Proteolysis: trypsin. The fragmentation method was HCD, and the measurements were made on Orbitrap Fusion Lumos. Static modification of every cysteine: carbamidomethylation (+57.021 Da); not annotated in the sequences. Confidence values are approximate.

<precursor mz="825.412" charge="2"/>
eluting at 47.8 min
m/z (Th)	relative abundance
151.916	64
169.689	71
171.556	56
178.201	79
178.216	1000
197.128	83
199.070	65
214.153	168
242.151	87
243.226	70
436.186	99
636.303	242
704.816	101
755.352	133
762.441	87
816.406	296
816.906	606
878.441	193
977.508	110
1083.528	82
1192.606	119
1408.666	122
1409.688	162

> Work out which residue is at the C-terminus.
K, that is, lysine.

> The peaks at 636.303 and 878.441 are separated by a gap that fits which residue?
Gap 242.138: lysine (K) with a diglycine remnant of ubiquitin, residue mass 242.138.

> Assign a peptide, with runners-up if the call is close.
QLSESQVK[+114.0429]SLCEK
Conf.: 0.99

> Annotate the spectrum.
a2 (214.153) | b2 (242.151) | y3 (436.186) | y5 (636.303) | b7-NH3 (755.352) | p-H2O^2+ (816.406) | p-NH3^2+ (816.906) | y6 (878.441) | y7 (977.508) | y9 (1192.606) | y11 (1408.666)

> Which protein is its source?
Serine/threonine-protein phosphatase 2A catalytic subunit alpha isoform (PPP2CA, P67775), residues 22 to 34.

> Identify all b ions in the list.
b2.

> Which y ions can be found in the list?
y3, y5, y6, y7, y9 and y11.

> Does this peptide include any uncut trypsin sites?
None present.